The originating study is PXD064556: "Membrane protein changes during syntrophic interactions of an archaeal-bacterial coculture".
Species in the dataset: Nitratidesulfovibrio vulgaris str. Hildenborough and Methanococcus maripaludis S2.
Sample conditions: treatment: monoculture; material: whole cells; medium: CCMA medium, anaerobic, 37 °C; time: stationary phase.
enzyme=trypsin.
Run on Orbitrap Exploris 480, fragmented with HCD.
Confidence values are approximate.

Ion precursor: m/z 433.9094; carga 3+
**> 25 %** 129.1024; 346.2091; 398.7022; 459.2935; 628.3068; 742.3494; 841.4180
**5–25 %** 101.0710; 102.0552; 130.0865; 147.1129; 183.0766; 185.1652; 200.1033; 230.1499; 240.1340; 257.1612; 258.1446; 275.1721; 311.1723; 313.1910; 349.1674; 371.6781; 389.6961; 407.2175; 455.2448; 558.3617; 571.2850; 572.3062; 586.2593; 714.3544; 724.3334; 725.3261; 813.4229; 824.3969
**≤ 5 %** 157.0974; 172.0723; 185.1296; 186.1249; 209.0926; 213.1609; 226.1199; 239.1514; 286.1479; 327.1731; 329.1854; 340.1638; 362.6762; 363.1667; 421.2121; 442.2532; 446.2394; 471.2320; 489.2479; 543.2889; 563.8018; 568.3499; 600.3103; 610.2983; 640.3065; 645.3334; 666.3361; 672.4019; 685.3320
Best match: GVREEGNVIAQK 0.99
Modifications: none
Calculated mass: 1298.6943 Da
Bonds covered: 8 of 11
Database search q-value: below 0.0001
From protein: Hydrogenase expression/formation protein (hypD, Q6M0I1)
Protein positions: 248-259
Taxon: Methanococcus maripaludis
Measured neutral mass: 1298.706 Da
Residues the ladder does not order: G1-V2, R3-E5
What each peak is: 101.0710 immonium Q; 102.0552 immonium E; 129.1024 a2; 130.0865 y1-NH3; 147.1129 y1; 157.0974 b2; 172.0723 int(GN); 185.1296 int(IA); 185.1652 int(VI-CO); 200.1033 int(AQ); 213.1609 int(VI); 230.1499 y4^2; 257.1612 y2-H2O; 258.1446 y2-NH3; 275.1721 y2; 286.1479 b5^2; 329.1854 y3-NH3; 346.2091 y3; 362.6762 b7-H2O^2; 363.1667 b7-NH3^2; 371.6781 b7^2; 421.2121 b8^2; 459.2935 y4; 543.2889 a5; 558.3617 y5; 563.8018 y10-NH3^2; 571.2850 b5; 572.3062 y10^2; 600.3103 a6; 610.2983 b6-H2O; 628.3068 b6; 672.4019 y6; 714.3544 a7; 724.3334 b7-H2O; 725.3261 b7-NH3; 742.3494 b7; 813.4229 a8; 824.3969 b8-NH3; 841.4180 b8